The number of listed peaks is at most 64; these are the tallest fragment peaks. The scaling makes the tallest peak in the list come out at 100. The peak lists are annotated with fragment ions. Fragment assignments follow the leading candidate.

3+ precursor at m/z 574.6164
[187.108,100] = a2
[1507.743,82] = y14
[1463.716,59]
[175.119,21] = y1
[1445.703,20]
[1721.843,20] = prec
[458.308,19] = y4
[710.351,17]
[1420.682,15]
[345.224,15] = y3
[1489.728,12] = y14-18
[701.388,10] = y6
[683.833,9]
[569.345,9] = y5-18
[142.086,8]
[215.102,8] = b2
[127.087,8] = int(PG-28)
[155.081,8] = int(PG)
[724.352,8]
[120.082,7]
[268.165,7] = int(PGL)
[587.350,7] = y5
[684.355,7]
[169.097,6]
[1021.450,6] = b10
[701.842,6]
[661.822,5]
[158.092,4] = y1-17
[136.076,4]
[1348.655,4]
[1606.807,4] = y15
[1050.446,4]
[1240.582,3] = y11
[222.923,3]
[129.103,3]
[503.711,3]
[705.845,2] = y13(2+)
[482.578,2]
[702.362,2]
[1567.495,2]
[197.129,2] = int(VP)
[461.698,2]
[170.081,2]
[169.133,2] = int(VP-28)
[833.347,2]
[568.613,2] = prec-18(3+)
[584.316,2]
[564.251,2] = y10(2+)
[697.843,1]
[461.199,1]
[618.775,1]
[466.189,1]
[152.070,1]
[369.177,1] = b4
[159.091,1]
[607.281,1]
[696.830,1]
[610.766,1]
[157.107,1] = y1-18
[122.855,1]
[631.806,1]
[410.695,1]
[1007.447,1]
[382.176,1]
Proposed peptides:
  DVPGLLGTTENELGIR plus a calcium ion in place of two protons (+37.947 Da), site not determined (90%)
Neutral mass: 1720.827 Da

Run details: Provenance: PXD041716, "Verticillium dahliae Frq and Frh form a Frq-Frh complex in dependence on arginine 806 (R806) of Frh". The sample derives from Verticillium dahliae JR2. The sample: strain: JR2; material: mycelium; medium: simulated xylem medium; time: 2 days; extract: GFP pull-down eluate. Protein cleavage by trypsin. The instrument in this experiment was Q Exactive HF. Note that fragments of known charge are reported as if singly charged.